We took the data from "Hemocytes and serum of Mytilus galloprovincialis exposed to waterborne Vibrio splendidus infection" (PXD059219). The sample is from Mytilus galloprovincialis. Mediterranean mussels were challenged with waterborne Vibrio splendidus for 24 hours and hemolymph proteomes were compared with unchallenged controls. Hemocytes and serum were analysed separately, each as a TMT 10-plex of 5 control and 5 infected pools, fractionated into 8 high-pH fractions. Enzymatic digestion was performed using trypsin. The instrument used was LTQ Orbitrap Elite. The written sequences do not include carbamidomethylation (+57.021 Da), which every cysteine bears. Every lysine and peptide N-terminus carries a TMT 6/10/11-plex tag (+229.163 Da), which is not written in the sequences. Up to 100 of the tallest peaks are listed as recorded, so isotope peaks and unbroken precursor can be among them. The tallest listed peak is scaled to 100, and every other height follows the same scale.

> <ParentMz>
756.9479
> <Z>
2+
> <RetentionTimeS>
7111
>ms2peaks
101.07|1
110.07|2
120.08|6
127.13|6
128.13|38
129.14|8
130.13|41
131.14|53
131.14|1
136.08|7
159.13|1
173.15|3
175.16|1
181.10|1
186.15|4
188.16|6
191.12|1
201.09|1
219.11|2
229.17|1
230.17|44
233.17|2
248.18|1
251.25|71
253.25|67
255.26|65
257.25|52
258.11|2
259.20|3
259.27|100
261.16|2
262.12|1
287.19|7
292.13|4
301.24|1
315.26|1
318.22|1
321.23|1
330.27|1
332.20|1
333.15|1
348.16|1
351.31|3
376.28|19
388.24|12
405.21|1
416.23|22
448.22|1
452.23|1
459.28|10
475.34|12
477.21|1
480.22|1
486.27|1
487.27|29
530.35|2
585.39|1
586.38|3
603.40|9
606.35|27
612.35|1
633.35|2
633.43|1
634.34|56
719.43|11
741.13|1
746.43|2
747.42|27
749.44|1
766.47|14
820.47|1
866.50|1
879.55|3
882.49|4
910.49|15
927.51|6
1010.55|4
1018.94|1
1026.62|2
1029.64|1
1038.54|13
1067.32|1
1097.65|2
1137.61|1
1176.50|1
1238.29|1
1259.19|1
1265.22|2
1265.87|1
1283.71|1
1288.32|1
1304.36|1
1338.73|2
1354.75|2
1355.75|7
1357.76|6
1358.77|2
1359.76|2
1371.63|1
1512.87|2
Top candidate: GEAFIYQVK (confidence 0.99)
PTMs: only the fixed ones | Formula: C66[13C]8H115N13[15N]2O18 | Calculated mass: 1511.8754 Da | Precursor mass error: +3.9 ppm | Share of listed intensity explained: 53% | Backbone bonds with an ion: 8 of 8 | Order not fixed by the main ion series: none
Annotation:
101.07	immonium Q
120.08	immonium F
127.13	tag reporter
128.13	tag reporter
129.14	tag reporter
130.13	tag reporter
131.14	tag reporter
131.14	tag reporter
136.08	immonium Y
230.17	whole tag
259.20	a1
287.19	b1
332.20	AFI internal
348.16	EAF internal
376.28	y1
388.24	a2
405.21	IYQ internal
416.23	b2
459.28	a3
475.34	y2
487.27	b3
585.39	y3-H2O
586.38	y3-NH3
603.40	y3
606.35	a4
634.34	b4
719.43	a5
747.42	b5
749.44	y4-NH3
766.47	y4
879.55	y5
882.49	a6
910.49	b6
1010.55	a7
1026.62	y6
1038.54	b7
1097.65	y7
1137.61	b8
1512.87	precursor